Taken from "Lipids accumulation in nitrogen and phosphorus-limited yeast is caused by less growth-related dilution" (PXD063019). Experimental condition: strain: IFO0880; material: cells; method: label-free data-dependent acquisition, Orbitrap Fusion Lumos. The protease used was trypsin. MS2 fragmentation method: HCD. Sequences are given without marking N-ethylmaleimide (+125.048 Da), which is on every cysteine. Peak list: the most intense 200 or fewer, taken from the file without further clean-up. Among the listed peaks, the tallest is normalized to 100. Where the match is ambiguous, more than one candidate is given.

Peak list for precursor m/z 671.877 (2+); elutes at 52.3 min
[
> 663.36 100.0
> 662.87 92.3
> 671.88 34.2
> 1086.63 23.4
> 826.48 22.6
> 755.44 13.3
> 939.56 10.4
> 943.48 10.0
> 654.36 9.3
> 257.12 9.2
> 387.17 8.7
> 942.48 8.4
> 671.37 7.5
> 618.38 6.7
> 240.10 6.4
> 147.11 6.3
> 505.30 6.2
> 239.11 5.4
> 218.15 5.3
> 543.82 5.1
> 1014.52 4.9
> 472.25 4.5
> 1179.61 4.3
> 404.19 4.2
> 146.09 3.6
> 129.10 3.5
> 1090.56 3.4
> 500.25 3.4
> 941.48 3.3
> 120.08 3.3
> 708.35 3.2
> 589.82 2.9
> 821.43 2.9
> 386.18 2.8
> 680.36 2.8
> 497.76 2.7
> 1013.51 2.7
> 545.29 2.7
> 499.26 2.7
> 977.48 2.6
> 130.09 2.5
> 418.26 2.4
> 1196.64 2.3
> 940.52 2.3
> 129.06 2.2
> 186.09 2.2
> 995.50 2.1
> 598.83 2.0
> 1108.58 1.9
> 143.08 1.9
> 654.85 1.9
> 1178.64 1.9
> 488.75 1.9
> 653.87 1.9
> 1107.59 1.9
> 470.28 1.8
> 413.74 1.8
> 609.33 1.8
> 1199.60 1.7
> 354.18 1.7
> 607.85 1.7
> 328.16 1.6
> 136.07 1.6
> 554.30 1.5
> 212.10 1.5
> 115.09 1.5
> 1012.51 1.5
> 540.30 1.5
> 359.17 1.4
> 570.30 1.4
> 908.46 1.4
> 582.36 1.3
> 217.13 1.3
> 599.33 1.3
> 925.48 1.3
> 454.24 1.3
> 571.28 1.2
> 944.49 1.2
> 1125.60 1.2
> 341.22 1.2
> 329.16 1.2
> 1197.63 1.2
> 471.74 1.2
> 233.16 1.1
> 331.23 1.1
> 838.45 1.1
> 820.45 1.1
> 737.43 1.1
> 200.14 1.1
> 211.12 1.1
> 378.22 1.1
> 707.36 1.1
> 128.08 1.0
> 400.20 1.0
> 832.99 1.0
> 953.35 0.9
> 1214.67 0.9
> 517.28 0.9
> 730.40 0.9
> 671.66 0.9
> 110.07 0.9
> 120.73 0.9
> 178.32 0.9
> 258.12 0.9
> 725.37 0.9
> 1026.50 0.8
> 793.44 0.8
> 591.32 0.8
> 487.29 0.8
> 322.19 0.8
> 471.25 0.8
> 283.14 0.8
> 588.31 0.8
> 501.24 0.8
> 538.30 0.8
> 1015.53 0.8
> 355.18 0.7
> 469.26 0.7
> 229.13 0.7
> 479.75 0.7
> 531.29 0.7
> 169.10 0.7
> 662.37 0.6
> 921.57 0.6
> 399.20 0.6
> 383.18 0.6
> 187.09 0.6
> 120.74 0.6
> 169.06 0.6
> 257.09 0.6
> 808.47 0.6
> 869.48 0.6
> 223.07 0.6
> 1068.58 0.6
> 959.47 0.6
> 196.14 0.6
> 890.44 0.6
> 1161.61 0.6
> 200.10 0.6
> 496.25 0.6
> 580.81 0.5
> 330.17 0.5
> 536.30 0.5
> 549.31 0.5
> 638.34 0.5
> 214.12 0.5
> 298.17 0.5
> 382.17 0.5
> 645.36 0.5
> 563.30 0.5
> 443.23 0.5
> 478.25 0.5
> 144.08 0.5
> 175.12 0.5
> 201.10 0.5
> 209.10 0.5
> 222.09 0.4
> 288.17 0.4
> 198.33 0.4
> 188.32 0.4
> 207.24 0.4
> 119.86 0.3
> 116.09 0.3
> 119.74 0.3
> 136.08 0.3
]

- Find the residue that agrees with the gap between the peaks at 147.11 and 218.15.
  The gap is 71.04, which matches alanine (A), residue mass 71.04.

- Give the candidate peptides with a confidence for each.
  QQFIAHLSSLAK
Est. probability: 99%

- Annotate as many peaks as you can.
  - 110.07: imm H
- 120.08: imm F
- 129.10: y1-H2O
- 130.09: y1-NH3
- 147.11: y1
- 200.14: y2-H2O
- 209.10: int AH
- 218.15: y2
- 229.13: a2
- 239.11: b2-H2O
- 240.10: b2-NH3
- 257.12: b2
- 258.12: b2 13C
- 322.19: int IAH
- 331.23: y3
- 378.22: y7++
- 386.18: b3-H2O
- 387.17: b3-NH3
- 404.19: b3
- 413.74: y8++
- 418.26: y4
- 454.24: b8-H2O++
- 470.28: y9++
- 487.29: y5-H2O
- 497.76: b9-H2O++
- 499.26: b4-H2O
- 500.25: b4-NH3
- 505.30: y5
- 517.28: b4
- 543.82: y10++
- 554.30: b10-H2O++
- 570.30: b5-H2O
- 571.28: b5-NH3
- 588.31: b5
- 589.82: b11-H2O++
- 607.85: y11++
- 618.38: y6
- 662.87: precursor-H2O++
- 663.36: precursor-NH3++
- 671.88: precursor++
- 707.36: b6-H2O
- 708.35: b6-NH3
- 725.37: b6
- 737.43: y7-H2O
- 755.44: y7
- 808.47: y8-H2O
- 820.45: b7-H2O
- 821.43: b7-NH3
- 826.48: y8
- 838.45: b7
- 908.46: b8-NH3
- 925.48: b8
- 939.56: y9
- 995.50: b9-NH3
- 1012.51: b9
- 1086.63: y10
- 1107.59: b10-H2O
- 1108.58: b10-NH3
- 1125.60: b10
- 1178.64: b11-H2O
- 1179.61: b11-NH3
- 1196.64: b11
- 1197.63: b11 13C

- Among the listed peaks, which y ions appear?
  y1, y2, y3, y4, y5, y6, y7, y8, y9, y10 and y11.

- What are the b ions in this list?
  b2, b3, b4, b5, b6, b7, b8, b9, b10 and b11.

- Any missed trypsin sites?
  It has none.